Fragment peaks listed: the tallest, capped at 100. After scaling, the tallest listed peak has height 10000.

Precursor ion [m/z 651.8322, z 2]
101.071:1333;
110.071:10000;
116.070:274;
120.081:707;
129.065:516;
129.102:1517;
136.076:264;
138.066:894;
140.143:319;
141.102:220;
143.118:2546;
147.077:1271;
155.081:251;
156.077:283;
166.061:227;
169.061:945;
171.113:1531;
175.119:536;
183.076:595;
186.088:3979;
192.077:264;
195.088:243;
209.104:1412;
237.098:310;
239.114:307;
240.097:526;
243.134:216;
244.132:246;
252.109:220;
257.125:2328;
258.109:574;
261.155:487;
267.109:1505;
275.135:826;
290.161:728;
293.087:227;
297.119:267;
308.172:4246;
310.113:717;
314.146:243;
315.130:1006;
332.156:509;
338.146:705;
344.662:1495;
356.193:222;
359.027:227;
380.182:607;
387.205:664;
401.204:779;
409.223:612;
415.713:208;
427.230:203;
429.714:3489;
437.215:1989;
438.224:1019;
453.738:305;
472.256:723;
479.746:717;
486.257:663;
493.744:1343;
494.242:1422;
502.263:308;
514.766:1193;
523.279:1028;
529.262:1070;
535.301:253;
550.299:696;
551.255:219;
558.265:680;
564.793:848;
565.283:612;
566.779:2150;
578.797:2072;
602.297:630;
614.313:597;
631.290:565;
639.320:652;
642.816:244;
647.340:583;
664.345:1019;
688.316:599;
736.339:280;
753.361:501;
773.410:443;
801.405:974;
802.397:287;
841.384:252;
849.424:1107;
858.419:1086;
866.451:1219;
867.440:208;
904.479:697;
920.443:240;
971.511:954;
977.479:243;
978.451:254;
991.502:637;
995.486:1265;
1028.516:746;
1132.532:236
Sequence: VAHEINHGIGQAG
Probability correct: 99%
Could also be: none
Chemical formula: C55H87N19O18
Monoisotopic mass: 1301.6476 Da
Mass error: +1.7 ppm
Explained intensity: 68%
Source protein: Suprabasin (SBSN, Q6UWP8)
Taxon: Homo sapiens
Precursor neutral mass: 1301.650 Da
Peptide ends: one end was not made by the enzyme
Residues whose order the peaks leave open: none
Assignments: y2 (147.077), y3 (275.135), y4 (332.156), y6 (502.263), y7 (639.320), y8 (753.361), y9 (866.451), y10 (995.486), y11(2+) (566.779), y12(2+) (602.297), b2 (171.113), b3 (308.172), b4 (437.215), b5 (550.299), b6 (664.345), b7 (801.405), b7(2+) (401.204), b8 (858.419), b8(2+) (429.714), b9 (971.511), b9(2+) (486.257), b10(2+) (514.766), b11(2+) (578.797), b12(2+) (614.313), y2-18 (129.065), y3-18 (257.125), y3-17 (258.109), y4-18 (314.146), y4-17 (315.130), y8-17 (736.339), y9-17 (849.424), y10-18 (977.479), y11-17(2+) (558.265), b3-18 (290.161), a2 (143.118), a7 (773.410), internal GQ (186.088), internal HG (195.088), internal AH (209.104), internal HE-28 (239.114), internal EI (243.134), internal NH (252.109), internal HE (267.109), internal AHE (338.146), internal GIGQ (356.193), Q immonium (101.071), H immonium (110.071)

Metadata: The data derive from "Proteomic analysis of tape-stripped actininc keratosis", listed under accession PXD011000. The sample was taken from Homo sapiens. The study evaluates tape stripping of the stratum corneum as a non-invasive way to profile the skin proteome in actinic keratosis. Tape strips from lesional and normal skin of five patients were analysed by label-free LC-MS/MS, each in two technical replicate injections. The sample: material: skin stratum corneum (tape strip); clinical group: actinic keratosis lesion. Protease: trypsin. Spectra were acquired by HCD fragmentation; the instrument was Q Exactive.